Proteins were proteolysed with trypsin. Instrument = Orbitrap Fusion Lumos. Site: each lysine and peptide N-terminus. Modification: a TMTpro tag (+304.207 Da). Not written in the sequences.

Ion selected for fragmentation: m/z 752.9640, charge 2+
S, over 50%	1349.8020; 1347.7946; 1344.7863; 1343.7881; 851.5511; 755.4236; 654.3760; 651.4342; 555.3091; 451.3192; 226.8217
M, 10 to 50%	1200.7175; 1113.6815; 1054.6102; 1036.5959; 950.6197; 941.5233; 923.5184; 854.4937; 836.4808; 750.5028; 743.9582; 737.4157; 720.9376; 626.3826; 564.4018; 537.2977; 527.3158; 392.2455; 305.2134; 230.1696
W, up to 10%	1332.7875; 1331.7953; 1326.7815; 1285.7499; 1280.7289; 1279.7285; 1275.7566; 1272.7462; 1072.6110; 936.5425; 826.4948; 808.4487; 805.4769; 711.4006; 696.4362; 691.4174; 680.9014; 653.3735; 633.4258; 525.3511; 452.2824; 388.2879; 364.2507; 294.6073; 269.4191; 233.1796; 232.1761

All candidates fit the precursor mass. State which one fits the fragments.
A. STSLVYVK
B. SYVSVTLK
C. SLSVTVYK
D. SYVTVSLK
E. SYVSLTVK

SYVTVSLK, choice D.

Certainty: 99%
Peak annotations: intact tag 305.2134; a1 364.2507; b1 392.2455; y1 451.3192; a2 527.3158; b2-H2O 537.2977; b2 555.3091; y2 564.4018; a3 626.3826; y3-H2O 633.4258; y3 651.4342; b3 654.3760; b4-H2O 737.4157; precursor-H2O++ 743.9582; y4 750.5028; b4 755.4236; a5 826.4948; b5-H2O 836.4808; y5 851.5511; b5 854.4937; b6-H2O 923.5184; b6 941.5233; y6 950.6197; b7-H2O 1036.5959; b7 1054.6102; y7 1113.6815